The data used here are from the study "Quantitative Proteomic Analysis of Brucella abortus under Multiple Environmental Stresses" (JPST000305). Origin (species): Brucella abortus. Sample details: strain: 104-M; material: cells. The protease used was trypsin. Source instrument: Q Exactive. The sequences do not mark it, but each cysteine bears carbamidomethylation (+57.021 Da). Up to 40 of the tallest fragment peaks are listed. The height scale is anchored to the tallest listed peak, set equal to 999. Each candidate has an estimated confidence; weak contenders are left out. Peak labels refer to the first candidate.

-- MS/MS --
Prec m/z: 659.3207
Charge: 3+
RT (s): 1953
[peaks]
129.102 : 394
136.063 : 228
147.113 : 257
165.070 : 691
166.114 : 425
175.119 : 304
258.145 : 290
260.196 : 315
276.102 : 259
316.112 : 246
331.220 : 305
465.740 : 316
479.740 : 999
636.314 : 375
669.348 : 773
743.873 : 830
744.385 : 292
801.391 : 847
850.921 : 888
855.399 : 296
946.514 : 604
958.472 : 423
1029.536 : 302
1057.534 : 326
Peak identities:
y(1): 175.12
y(2): 331.22
y(2)^2: 166.11
y(10)^2: 636.31
y(12)^2: 743.87
y(13)^2: 801.39
y(14)^2: 850.92
b(2): 276.10
Possible peptides: {"M[Oxidation]QVDSKPEELDEIDRR": "90%"}
Elemental formula: C80H134N24O32S | Theoretical neutral mass: 1974.9317 Da | Precursor mass error: +4.3 ppm | Explained intensity: 39% | Measured neutral mass: 1974.940 Da | Order taken from the database: M1-Q2, S5-K6, P7-D14